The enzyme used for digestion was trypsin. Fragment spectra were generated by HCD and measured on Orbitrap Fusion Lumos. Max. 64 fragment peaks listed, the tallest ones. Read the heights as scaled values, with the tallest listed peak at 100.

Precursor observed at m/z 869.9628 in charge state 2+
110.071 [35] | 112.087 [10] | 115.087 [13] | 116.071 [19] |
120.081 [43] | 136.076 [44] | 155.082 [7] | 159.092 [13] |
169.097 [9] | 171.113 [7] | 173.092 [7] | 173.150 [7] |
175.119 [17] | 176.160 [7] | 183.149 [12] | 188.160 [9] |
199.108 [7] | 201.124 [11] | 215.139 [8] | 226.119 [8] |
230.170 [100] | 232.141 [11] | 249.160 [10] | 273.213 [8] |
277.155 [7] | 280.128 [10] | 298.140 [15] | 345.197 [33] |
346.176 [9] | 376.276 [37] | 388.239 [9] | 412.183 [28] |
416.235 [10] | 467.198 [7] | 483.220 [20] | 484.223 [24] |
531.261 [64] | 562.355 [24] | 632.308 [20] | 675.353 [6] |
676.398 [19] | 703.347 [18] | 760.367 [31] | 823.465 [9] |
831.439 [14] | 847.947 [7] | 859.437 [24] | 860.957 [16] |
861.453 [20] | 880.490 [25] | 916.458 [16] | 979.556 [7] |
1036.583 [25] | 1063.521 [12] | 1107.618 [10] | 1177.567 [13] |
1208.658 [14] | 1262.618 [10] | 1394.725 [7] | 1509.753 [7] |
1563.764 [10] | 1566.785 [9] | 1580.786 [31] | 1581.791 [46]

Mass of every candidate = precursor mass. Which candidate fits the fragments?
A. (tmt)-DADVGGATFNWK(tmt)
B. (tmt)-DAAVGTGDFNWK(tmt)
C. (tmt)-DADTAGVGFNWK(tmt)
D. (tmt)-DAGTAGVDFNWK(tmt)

Answer: C
Tally of matched b and y ions: 12 for A, 10 for B, 20 for C and 10 for D.

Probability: 99%
Matched peaks: 120.081 = immonium F, 155.082 = internal TA-H2O, 159.092 = immonium W, 173.092 = internal TA, 230.170 = intact tag, 345.197 = b1, 376.276 = y1, 388.239 = a2, 416.235 = b2, 531.261 = b3, 562.355 = y2, 632.308 = b4, 675.353 = a5, 676.398 = y3, 703.347 = b5, 760.367 = b6, 823.465 = y4, 831.439 = a7, 859.437 = b7, 860.957 = parent-H2O++, 861.453 = parent-NH3++, 880.490 = y5, 916.458 = b8, 979.556 = y6, 1036.583 = y7, 1063.521 = b9, 1107.618 = y8, 1177.567 = b10, 1208.658 = y9, 1394.725 = y11